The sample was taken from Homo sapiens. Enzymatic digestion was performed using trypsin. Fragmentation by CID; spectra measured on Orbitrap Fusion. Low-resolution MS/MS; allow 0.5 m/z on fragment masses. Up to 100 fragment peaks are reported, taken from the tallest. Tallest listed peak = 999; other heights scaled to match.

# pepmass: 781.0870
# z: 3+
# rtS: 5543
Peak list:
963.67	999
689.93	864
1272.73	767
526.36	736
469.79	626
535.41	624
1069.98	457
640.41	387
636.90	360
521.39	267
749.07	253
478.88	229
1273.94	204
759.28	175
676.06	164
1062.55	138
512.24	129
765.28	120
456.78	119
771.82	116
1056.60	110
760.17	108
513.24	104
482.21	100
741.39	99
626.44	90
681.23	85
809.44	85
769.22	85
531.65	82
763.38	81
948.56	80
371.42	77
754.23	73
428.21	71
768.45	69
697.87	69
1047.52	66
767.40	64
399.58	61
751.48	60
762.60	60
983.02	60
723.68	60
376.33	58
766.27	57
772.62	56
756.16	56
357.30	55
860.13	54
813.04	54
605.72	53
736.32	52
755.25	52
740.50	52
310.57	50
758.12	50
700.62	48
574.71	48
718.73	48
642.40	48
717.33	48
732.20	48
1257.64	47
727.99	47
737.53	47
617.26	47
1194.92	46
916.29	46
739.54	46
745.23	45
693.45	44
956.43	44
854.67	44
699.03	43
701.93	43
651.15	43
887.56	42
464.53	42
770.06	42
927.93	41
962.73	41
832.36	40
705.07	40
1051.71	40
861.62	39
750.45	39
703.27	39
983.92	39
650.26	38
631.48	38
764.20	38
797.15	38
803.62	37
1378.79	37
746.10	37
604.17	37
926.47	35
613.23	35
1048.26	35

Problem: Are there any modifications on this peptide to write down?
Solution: Yes, it is modified: a TMT 6/10/11-plex tag on the N-terminus and acetylation on K3.

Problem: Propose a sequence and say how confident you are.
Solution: [TMT6plex]-FGK[Acetyl]HGGTIPIVPTAEFQDR - 99%

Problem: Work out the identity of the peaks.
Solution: b7^2+ 478.88, y8^2+ 482.21, y9^2+ 531.65, b8^2+ 535.41, y11^2+ or y17^3+ 636.90, b10^2+ 640.41, b11-H2O^2+ 681.23, b11^2+ 689.93, y12^2+ 693.45, b4 741.39, y14-H2O^2+ 763.38, y6 765.28, y6 isotope 766.27, b7 956.43, y8 963.67, y18^2+ 983.02, y9 1062.55, y11 1272.73, b11 1378.79

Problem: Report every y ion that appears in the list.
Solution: y6, y8, y9, y11, y12 and y18.

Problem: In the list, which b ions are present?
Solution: b4, b7, b8, b10 and b11.